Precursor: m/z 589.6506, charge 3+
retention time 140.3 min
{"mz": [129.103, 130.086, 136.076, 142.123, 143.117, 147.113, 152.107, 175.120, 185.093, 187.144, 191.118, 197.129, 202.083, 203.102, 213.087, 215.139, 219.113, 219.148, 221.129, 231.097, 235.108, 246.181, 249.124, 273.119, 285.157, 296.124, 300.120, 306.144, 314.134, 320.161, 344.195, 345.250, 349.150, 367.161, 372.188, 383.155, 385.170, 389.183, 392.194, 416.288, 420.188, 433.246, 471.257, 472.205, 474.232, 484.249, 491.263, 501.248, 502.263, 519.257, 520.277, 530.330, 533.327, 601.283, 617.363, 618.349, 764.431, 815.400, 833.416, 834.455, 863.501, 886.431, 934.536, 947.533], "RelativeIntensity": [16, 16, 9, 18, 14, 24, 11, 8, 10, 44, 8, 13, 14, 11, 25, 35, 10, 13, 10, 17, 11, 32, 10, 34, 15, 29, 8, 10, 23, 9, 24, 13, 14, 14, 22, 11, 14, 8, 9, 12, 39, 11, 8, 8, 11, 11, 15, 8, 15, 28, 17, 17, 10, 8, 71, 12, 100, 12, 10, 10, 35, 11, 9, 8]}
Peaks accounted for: 147.113 y1 | 246.181 y2 | 345.250 y3 | 416.288 y4 | 530.330 y5 | 617.363 y6 | 764.431 y7 | 863.501 y8 | 934.536 y9 | 215.139 b2 | 433.246 b4 | 520.277 b5 | 129.103 y1-H2O | 130.086 y1-NH3 | 197.129 b2-H2O | 344.195 b3-H2O | 502.263 b5-H2O | 815.400 b8-H2O | 886.431 b9-H2O | 187.144 a2 | 185.093 int. SP | 191.118 int. FA-CO | 202.083 int. SN | 213.087 int. PD | 219.113 int. FA | 221.129 int. TF-CO | 235.108 int. FS | 249.124 int. TF | 273.119 int. SNA | 285.157 int. NAV | 296.124 int. PDT-H2O | 300.120 int. SPD | 306.144 int. FAS | 314.134 int. PDT | 320.161 int. TFA | 349.150 int. FSN | 372.188 int. SNAV | 385.170 int. PDTA | 420.188 int. FSNA
Possible peptides:
#1 LTFASPDTAVFSNAVVK, 99%
PTMs: none
Molecular formula: C81H127N19O25
Precursor error: +2.8 ppm
Bonds covered: 12 of 16
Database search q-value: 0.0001
Species: Caenorhabditis elegans

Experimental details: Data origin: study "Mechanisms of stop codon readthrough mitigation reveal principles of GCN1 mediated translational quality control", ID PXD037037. Species listed for the study: Caenorhabditis elegans and Homo sapiens. Worm lysates were used for GFP-Trap or UV-crosslinked biotinylated-probe mRNA pull-down. Bound proteins were digested on-bead with the iST kit (trypsin) and measured label-free on a Q Exactive HF. For digestion, trypsin was used. Instrument: Q Exactive HF (fragmentation by HCD).